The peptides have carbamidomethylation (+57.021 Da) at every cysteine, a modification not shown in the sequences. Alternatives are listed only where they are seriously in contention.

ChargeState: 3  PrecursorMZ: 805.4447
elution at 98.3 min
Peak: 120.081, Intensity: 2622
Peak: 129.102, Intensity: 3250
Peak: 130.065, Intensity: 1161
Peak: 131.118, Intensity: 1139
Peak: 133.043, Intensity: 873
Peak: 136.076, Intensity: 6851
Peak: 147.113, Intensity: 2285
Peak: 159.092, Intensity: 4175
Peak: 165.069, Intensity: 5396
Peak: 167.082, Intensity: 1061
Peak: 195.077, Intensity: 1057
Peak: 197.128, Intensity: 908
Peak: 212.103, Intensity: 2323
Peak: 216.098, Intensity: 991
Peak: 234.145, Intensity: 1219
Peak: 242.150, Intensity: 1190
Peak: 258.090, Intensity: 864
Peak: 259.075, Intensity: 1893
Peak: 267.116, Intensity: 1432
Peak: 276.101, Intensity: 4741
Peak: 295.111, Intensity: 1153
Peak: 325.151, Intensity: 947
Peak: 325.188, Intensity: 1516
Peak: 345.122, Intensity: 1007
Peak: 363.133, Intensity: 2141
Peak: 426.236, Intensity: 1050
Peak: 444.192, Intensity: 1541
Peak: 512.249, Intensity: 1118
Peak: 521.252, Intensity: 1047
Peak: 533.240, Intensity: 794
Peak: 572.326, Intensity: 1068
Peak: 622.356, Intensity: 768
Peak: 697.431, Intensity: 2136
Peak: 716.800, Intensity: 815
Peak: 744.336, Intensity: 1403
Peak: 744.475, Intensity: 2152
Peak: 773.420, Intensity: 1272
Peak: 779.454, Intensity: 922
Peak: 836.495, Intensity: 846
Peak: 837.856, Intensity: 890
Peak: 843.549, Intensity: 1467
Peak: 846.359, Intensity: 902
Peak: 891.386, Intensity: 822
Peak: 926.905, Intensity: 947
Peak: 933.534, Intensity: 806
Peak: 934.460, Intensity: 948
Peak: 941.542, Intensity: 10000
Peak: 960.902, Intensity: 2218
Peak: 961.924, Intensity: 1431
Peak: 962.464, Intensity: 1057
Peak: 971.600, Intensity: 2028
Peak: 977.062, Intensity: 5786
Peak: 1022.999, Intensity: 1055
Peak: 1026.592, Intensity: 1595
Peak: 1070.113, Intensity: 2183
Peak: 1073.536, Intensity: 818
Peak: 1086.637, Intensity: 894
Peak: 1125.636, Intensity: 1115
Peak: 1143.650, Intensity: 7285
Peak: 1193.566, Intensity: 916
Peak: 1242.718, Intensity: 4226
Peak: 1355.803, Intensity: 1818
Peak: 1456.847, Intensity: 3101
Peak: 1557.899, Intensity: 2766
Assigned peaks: 147.113 [y1] | 234.145 [y2] | 744.475 [y7] | 843.549 [y8] | 971.600 [y9] | 1086.637 [y10] | 1143.650 [y11] | 572.326 [y11^2] | 1242.718 [y12] | 1355.803 [y13] | 1456.847 [y14] | 1557.899 [y15] | 779.454 [y15^2] | 941.542 [y18^2] | 977.062 [y19^2] | 1026.592 [y20^2] | 1070.113 [y21^2] | 276.101 [b2] | 363.133 [b3] | 533.240 [b5] | 744.336 [b7] | 129.102 [y1-H2O] | 1125.636 [y11-H2O] | 212.103 [b2-CH4SO] | 258.090 [b2-H2O] | 259.075 [b2-NH3] | 345.122 [b3-H2O] | 444.192 [b4-H2O] | 216.098 [internal QS] | 325.188 [internal PNL] | 426.236 [internal PNLT]
Best match: M[Oxidation]QSVAPNLTTLVGDQVGARLISK
Reliability: 0.90
Formula: C103H180N30O34S
Calculated mass: 2413.2999 Da
Intensity explained: 60%
Backbone bonds with an ion: 16 of 22
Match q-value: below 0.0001
Neutral mass: 2413.312 Da

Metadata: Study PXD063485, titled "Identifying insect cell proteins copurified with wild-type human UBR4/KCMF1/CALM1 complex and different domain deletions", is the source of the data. Biological source: Trichoplusia ni. Recorded for this sample: strain: High Five cells; material: purified recombinant human UBR4/KCMF1/CALM1 complex with copurified insect proteins; extract: HisTrap affinity and size-exclusion purification. The protein sample was treated with trypsin for digestion. Acquisition details: instrument Orbitrap Exploris 480, fragmentation HCD.